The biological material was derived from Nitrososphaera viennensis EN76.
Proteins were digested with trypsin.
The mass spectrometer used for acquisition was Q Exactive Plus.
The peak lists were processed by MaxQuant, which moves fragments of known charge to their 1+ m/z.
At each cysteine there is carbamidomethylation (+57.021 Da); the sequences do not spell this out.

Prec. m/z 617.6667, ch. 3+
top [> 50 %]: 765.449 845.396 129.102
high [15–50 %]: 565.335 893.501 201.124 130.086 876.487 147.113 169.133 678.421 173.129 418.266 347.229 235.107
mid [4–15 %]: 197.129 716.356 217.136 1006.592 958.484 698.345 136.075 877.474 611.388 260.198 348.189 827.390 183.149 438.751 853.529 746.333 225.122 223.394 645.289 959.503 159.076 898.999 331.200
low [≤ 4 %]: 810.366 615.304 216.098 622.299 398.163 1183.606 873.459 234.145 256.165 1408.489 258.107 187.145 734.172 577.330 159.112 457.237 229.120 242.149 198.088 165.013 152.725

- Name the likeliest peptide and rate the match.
  VTDKGNTEIQSLFASLK 99%

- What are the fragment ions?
  765.449  y7
845.396  b8
129.102  y1-H2O
565.335  y5
893.501  y8
201.124  b2
130.086  y1-NH3
876.487  y8-NH3
147.113  y1
678.421  y6
173.129  a2
418.266  y4
347.229  y3
716.356  b7
1006.592  y9
958.484  b9
698.345  b7-H2O
260.198  y2
348.189  internal SLF
827.390  b8-H2O
159.076  internal AS
331.200  y6-NH3++
615.304  b6
216.098  internal NT
242.149  internal IQ
198.088  internal NT-H2O

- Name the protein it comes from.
  Riboflavin kinase (ribK, A0A060HLP7), residues 69 to 85.